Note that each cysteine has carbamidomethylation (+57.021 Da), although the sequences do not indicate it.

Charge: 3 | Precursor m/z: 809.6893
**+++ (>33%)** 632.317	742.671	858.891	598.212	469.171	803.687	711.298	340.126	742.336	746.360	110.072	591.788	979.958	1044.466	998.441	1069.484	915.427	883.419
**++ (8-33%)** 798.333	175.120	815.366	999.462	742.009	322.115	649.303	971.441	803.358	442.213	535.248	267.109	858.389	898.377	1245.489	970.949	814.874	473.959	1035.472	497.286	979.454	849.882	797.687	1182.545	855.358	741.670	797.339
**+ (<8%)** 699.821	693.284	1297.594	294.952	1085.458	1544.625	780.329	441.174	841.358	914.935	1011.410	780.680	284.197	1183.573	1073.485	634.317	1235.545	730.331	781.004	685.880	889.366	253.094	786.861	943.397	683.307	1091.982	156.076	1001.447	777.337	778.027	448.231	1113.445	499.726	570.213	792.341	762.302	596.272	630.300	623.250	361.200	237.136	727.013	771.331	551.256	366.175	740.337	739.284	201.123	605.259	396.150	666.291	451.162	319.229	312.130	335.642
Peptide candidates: {"SDHEELSGSSTN[Deamidated]LADHNPSSWR": "99%"}
Modifications: deamidation on N12
Chemical formula: C99H147N31O41
Theoretical neutral mass: 2426.0371 Da
Precursor mass error: +3.7 ppm
Matched intensity: 81%
Bonds covered: 19 of 21
From protein: Homeobox protein Meis2 (MEIS2, O14770)
Position in protein: 198-219
Taxon: Homo sapiens
Measured neutral mass: 2426.046 Da
Residues the ladder does not order: P18-S19
Matched peaks:
H immonium	110.07
y1	175.12
int LS	201.12
int DH	253.09
int HE	267.11
a3	312.13
b3-H2O	322.12
b3	340.13
y2	361.20
int HEE	396.15
a4	441.17
y7++	442.21
y3	448.23
b4-H2O	451.16
b4	469.17
y8++	499.73
y9++	535.25
a5	570.21
y10++	591.79
b5	598.21
b12++	623.25
y5	632.32
y11++	649.30
a6	683.31
b6-H2O	693.28
y12++	699.82
b6	711.30
y20+++	742.34
y20+++ isotope	742.67
y6	746.36
b7-H2O	780.33
y21+++	780.68
y14++	786.86
b7	798.33
precursor-H2O+++	803.69
y15++	815.37
b16++	841.36
y16-H2O++	849.88
b8	855.36
y16++	858.89
y7	883.42
b17-H2O++	889.37
b17++	898.38
y17++	915.43
y18-H2O++	970.95
y18-NH3++	971.44
y18++	979.96
y8	998.44
b10-H2O	1011.41
y19-H2O++	1035.47
y19++	1044.47
y9	1069.48
b12	1245.49
y11	1297.59
b15	1544.63

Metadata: Species sampled: Homo sapiens. Protease for the digest: trypsin. MS/MS fragmentation: HCD.